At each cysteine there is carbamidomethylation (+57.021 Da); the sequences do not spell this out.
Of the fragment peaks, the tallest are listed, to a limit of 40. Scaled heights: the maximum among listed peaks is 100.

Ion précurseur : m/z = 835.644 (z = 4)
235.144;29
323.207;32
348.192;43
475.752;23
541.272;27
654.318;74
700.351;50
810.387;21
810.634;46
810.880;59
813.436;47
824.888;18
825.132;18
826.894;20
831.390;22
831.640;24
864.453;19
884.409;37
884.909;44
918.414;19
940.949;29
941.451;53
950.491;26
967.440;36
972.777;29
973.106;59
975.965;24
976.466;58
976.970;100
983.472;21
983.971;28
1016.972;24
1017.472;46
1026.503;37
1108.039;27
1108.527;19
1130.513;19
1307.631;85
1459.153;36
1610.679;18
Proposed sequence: TPPKPVDEDEEHPEWFVPEMHLSTYTTK
Chance of being right: 0.90
Other contenders: none found
Modifications: none | Molecular formula: C151H219N35O49S | Monoisotopic mass: 3338.5442 Da | Explained intensity: 60% | Cleavages seen: 11 of 27 | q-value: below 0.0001
Annotated peaks:
323.207: internal PPK
475.752: y8++
541.272: y9++
654.318: y11++
700.351: y6+
810.387: y27++++
810.634: y27++++ isotope
810.880: y27++++ 2nd isotope
813.436: y7+
831.390: precursor-NH3++++
831.640: precursor-NH3++++ isotope
864.453: b8+
884.909: b15-H2O++
950.491: y8+
967.440: b16++
972.777: y24+++
973.106: y24+++ isotope
983.472: y16++
983.971: y16++ isotope
1016.972: b17++
1017.472: b17++ isotope
1108.527: b10+
1307.631: y11+

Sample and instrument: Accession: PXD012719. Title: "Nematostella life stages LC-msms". The sample was taken from Nematostella vectensis. Protein cleavage by trypsin. How were the spectra acquired? On Q Exactive, using HCD.